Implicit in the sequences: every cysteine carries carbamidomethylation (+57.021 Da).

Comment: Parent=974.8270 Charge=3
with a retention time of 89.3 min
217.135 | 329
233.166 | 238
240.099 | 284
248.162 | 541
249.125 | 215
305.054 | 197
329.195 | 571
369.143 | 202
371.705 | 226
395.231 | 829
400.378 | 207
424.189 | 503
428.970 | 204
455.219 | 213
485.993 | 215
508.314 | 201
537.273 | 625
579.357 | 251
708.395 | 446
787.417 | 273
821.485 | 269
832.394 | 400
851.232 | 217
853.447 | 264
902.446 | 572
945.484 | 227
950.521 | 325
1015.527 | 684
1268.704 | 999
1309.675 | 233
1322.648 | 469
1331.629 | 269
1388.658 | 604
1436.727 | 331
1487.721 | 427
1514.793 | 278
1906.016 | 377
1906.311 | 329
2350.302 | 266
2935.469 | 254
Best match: [Formyl]-TFFILHDINSDGVLDEQELEALFTK - about even, 60%
Measured neutral mass: 2921.459 Da
Fragment ions:
y2: 248.162
a2: 249.125
y3: 395.231
b3: 424.189
y4: 508.314
b4: 537.273
y5: 579.357
y6: 708.395
b6: 787.417
y7: 821.485
b7: 902.446
y8: 950.521
b8: 1015.527
y11: 1322.648
b11: 1331.629
b12: 1388.658
b13: 1487.721

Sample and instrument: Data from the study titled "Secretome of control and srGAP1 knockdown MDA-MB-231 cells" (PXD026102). The material is from Homo sapiens. Conditions of this sample: strain: MDA-MB-231; material: conditioned medium (secretome); health: breast cancer; time: 48 h conditioning. Enzymatic digestion was performed using trypsin. Instrument: Q Exactive HF.